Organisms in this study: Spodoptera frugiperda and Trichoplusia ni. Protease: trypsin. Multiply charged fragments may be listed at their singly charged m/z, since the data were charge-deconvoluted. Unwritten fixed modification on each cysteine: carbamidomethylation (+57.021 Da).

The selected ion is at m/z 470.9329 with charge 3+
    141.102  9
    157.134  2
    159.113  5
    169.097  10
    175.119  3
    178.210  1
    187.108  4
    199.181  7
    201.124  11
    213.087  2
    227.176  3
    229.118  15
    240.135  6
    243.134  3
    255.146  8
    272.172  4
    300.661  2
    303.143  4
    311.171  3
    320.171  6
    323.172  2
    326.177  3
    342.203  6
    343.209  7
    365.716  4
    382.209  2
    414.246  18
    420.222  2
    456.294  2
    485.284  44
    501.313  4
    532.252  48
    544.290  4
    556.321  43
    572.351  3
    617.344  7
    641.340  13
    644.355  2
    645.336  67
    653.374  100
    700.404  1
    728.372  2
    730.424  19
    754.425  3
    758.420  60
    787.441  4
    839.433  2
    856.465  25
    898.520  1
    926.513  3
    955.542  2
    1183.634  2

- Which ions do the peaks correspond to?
  y1 +R = 175.119, y2 +P = 272.172, y3 +A = 343.209, y4 +A = 414.246, y5 +A = 485.284, y6 +A = 556.321, y7 +P = 653.374, b2 +YR = 320.171, b4 +PD = 532.252, b5 +L = 645.336, b5++ = 323.172, b6 +L = 758.420, b8 +PA = 926.513, y2-NH3 = 255.146, b2-NH3 = 303.143, a5 = 617.344, a6 = 730.424, a8 = 898.520, int(PA-CO) = 141.102, int(PA) = 169.097, int(LL-CO) = 199.181, int(DL-CO) = 201.124, int(PD) = 213.087, int(LL) = 227.176, int(DL) = 229.118, int(PAA) = 240.135, int(PAAA) = 311.171, int(DLL) = 342.203, int(PAAAA) = 382.209

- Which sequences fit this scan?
  YRPDLLPAAAAPR (99%)